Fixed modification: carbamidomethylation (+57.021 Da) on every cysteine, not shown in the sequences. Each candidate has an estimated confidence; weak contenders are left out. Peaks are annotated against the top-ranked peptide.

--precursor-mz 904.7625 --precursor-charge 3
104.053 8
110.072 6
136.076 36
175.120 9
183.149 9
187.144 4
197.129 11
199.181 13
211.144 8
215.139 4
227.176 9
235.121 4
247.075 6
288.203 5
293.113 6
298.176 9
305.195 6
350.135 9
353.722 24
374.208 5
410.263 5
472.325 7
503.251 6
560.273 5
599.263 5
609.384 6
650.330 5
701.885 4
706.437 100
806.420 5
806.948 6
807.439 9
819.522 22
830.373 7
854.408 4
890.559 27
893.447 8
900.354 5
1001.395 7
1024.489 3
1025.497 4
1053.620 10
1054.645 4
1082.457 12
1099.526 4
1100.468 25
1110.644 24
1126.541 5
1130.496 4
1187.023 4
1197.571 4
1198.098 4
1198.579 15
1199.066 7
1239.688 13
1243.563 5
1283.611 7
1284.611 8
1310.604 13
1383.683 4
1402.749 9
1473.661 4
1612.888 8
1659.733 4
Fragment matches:
1187.023  y20 2+
1243.563  y21 2+ +L
227.176  b2 +LI
1283.611  b22 2+
199.181  a2
104.053  Imm-M
136.076  Imm-Y
Match: LILNYSPRDEEEEMMEVSLDATK [about even, 60%]
Observed mass: 2711.266 Da

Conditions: Taxonomy: Homo sapiens. Digestion was done with trypsin. Tandem mass spectra were obtained on Q Exactive HF by means of HCD fragmentation.